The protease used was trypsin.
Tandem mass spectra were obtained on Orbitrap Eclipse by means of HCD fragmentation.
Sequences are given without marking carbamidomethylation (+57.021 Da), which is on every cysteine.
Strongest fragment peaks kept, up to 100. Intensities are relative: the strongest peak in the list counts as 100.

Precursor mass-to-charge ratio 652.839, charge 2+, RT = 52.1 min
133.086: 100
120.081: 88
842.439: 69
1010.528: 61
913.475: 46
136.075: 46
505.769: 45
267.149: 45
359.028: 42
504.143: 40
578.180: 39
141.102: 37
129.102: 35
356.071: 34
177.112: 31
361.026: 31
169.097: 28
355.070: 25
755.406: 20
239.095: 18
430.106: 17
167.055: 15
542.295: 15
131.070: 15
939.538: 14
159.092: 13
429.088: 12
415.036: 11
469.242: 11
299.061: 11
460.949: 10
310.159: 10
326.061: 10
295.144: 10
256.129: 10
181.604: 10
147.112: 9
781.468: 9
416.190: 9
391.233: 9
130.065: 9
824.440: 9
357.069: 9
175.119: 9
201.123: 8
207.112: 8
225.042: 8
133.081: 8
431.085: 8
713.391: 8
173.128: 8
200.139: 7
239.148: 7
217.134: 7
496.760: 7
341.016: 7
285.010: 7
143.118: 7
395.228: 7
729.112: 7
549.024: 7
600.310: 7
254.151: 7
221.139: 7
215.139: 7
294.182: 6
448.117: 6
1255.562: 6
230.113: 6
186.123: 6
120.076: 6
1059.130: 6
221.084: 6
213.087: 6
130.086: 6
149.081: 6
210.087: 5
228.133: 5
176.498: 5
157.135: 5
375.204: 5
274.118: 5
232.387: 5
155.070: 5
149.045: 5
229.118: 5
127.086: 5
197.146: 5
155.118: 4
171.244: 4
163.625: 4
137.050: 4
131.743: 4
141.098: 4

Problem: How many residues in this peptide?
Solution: Number of residues: 12.

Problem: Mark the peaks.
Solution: 120.081 = F immonium, 129.102 = y1-H2O, 130.086 = y1-NH3, 147.112 = y1, 256.129 = int PAS, 267.149 = a2, 294.182 = y2, 295.144 = b2, 395.228 = y3, 469.242 = int PASGGV, 496.760 = y10-H2O++, 505.769 = y10++, 542.295 = y4, 755.406 = y7, 842.439 = y8, 913.475 = y9, 1010.528 = y10

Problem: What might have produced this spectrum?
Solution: {"FFPASGGVFTFK": "99%"}